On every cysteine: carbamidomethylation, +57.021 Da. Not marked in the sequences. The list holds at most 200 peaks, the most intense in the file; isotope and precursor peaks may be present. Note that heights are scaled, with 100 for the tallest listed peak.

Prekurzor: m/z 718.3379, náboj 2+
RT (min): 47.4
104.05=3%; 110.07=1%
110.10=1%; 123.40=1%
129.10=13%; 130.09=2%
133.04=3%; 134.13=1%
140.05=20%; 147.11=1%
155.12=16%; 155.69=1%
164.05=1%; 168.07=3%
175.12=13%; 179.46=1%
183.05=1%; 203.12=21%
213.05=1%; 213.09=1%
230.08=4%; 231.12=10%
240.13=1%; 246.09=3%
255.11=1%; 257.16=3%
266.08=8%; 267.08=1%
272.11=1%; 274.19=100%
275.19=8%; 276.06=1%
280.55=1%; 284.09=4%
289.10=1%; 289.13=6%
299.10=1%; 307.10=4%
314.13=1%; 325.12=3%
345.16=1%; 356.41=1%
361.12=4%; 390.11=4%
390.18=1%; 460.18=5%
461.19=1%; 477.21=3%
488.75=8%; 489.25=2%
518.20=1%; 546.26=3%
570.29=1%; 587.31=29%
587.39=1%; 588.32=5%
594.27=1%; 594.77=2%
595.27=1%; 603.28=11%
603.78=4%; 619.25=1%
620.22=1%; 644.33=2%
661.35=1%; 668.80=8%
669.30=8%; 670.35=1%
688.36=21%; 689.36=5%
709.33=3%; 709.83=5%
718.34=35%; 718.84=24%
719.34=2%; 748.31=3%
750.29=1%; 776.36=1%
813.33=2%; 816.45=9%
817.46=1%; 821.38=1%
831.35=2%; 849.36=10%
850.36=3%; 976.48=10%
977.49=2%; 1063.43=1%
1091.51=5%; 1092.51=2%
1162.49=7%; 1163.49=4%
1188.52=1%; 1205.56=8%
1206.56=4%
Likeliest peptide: VMNDCKTPTDVR, probability 99%
Mods: only the fixed ones | Mass error: +1.2 ppm | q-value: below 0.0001 | Observed mass: 1434.661 Da | Order taken from the database: P8-D10
Peaks accounted for: Imm-M (104.05) | Imm-C(cam) (133.04) | y1 (175.12) | a2 (203.12) | internal ND (230.08) | b2 (231.12) | internal MN (246.09) | y2-NH3 (257.16) | y2 (274.19) | y2 iso1 (275.19) | internal DC (276.06) | internal CK (289.13) | internal PTD (314.13) | b3 (345.16) | internal MND (361.12) | internal NDC (390.11) | internal CKT (390.18) | b4 (460.18) | y8^2+ (488.75) | y8^2+ iso1 (489.25) | internal NDCK (518.20) | y9^2+ (546.26) | y5-NH3 (570.29) | y5 (587.31) | y5 iso1 (588.32) | y10-H2O^2+ (594.27) | y10-NH3^2+ (594.77) | y10-NH3^2+ iso1 (595.27) | y10^2+ (603.28) | y10^2+ iso1 (603.78) | b5 (620.22) | y11^2+ (668.80) | y11^2+ iso1 (669.30) | y6-H2O (670.35) | y6 (688.36) | y6 iso1 (689.36) | precursor-H2O^2+ (709.33) | precursor-NH3^2+ (709.83) | precursor^2+ (718.34) | precursor^2+ iso1 (718.84) | precursor^2+ iso2 (719.34) | b6 (748.31) | y7 (816.45) | y7 iso1 (817.46) | b7-H2O (831.35) | b7 (849.36) | b7 iso1 (850.36) | y8 (976.48) | y8 iso1 (977.49) | y9 (1091.51) | y9 iso1 (1092.51) | b10 (1162.49) | b10 iso1 (1163.49) | y10-NH3 (1188.52) | y10 (1205.56) | y10 iso1 (1206.56)

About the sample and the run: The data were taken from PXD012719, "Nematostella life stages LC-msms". The sample was taken from Nematostella vectensis. Protein cleavage by trypsin. Instrument: Q Exactive; fragmentation: HCD.